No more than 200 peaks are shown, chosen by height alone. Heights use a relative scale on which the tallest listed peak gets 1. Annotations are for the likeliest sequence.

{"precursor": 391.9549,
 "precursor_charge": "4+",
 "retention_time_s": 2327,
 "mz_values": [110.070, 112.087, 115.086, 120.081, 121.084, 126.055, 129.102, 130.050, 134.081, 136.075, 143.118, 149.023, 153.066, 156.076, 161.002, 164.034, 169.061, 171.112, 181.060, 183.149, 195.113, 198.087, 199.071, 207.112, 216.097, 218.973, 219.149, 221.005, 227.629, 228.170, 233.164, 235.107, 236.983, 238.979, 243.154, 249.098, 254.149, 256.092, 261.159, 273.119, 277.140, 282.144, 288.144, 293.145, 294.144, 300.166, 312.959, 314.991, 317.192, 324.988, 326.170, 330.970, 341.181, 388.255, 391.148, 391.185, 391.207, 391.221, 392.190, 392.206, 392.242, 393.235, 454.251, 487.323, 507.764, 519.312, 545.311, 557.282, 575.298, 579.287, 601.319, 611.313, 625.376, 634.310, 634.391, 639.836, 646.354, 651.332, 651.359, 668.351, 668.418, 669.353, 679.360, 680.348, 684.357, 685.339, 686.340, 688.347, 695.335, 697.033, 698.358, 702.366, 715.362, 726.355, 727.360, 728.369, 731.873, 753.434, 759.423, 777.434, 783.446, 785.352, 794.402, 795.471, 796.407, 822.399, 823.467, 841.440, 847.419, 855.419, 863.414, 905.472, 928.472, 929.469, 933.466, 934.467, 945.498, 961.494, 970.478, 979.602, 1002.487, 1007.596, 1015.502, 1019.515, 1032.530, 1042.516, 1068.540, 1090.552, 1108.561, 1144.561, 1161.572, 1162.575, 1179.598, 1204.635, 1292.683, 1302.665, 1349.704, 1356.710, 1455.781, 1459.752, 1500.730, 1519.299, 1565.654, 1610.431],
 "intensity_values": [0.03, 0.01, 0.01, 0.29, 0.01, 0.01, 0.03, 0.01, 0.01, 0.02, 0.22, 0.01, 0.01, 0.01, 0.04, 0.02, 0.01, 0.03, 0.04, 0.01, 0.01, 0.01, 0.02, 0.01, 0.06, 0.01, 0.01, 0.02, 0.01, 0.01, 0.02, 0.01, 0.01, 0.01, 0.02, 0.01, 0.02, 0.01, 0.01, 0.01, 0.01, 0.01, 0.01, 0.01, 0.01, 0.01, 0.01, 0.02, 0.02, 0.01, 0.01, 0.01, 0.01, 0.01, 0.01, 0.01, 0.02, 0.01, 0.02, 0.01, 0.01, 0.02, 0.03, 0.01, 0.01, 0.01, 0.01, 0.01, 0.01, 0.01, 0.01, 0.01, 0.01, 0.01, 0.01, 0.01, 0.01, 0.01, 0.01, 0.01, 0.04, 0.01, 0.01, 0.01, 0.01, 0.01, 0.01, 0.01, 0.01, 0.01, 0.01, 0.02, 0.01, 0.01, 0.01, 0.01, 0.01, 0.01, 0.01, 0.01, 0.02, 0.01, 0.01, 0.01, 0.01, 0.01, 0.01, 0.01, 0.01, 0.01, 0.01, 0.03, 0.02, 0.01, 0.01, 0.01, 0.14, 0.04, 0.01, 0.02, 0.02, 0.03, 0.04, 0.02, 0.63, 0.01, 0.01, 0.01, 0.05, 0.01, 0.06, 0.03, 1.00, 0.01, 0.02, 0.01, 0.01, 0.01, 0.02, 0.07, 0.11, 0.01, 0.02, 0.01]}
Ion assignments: 1179.598 is y10, 1032.530 is y9, 120.081 is immonium F, 143.118 is int(GI-28), 945.498 is y8, 1459.752 is y13-18, 216.097 is b2, 1015.502 is y9-17, 454.251 is y4, 110.070 is immonium H, 171.112 is int(GI), 702.366 is y6, 317.192 is y3, 233.164 is int(IF-28), 928.472 is y8-17, 1292.683 is y11, 199.071 is b2-17, 273.119 is b3, 207.112 is int(FS-28), 601.319 is y5, 1349.704 is y12, 507.764 is y9-18^2, 198.087 is b2-18, 235.107 is int(FS), 300.166 is y3-17, 121.084 is immonium F+i, 227.629 is y4^2, 256.092 is b3-17, 112.087 is immonium R-17, 261.159 is int(IF), 685.339 is y6-17, 841.440 is y7-17, 684.357 is y6-18, 686.340 is y6-17+i, 929.469 is y8-17+i
Interpretation: SQGIFSSRTFHRAA
Posterior probability: 99%
Elemental formula: C68H105N23O20 | Monoisotopic mass: 1563.7906 Da | Precursor mass error: -0.1 ppm | Cleavages seen: 9 of 13 | Source protein: Secretory carrier-associated membrane protein 2 (SCAMP2, O15127) | Position in protein: 305-318 | Measured neutral mass: 1563.790 Da | Order taken from the database: S1-Q2, S7-R8, R12-A14

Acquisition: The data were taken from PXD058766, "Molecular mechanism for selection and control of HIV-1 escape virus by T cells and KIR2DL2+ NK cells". Species in the dataset: Homo sapiens and Human immunodeficiency virus 1. The sample: strain: CD4.221-C*12:02; material: B lymphoblastoid cells; treatment: HIV-1 NL4-3 infection; genotype: virus wild type; time: 3 days post infection; extract: HLA class I peptides (W6/32 immunoprecipitation); fraction: odd fraction pool. Peptides analyzed as is, no protease digest. Measured on Q Exactive HF.